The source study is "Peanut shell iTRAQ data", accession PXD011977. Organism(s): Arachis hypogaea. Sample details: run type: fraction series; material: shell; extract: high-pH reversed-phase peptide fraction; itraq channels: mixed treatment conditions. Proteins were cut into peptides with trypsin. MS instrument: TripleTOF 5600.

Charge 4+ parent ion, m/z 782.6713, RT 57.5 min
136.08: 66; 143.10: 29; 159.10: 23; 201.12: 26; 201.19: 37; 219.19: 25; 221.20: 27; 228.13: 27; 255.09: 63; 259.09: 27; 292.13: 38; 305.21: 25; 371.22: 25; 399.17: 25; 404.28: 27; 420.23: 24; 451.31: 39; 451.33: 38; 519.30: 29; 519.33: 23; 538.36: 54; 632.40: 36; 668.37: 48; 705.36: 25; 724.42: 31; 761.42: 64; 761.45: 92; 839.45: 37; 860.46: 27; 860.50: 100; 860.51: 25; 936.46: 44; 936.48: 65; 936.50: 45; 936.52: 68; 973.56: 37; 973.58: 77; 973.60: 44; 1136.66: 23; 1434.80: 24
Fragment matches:
451.33	y1 +K(+304.21)
538.36	y2 +S
724.42	y4 +GE
839.45	y5 +D
936.50	y6 +P
404.28	b1 +(+304.21)-V
632.40	b3 +DL
761.45	b4 +E
860.51	b5 +V
973.58	b6 +L
1136.66	b7 +Y
1434.80	b10 +QAV
136.08	Y immonium
305.21	tag ion
Proposed sequence: (+304.21)-VDLEVLYQAVQELQMQPDGESK(+304.21) (prob. 99%)
Mods: an iTRAQ 8-plex tag on the N-terminus and an iTRAQ 8-plex tag on K22
Chemical formula: C123[13C]14H223N33[15N]2O45S
Monoisotopic mass: 3126.6368 Da
Precursor error: +6.2 ppm
Matched intensity: 37%
Species: Arachis hypogaea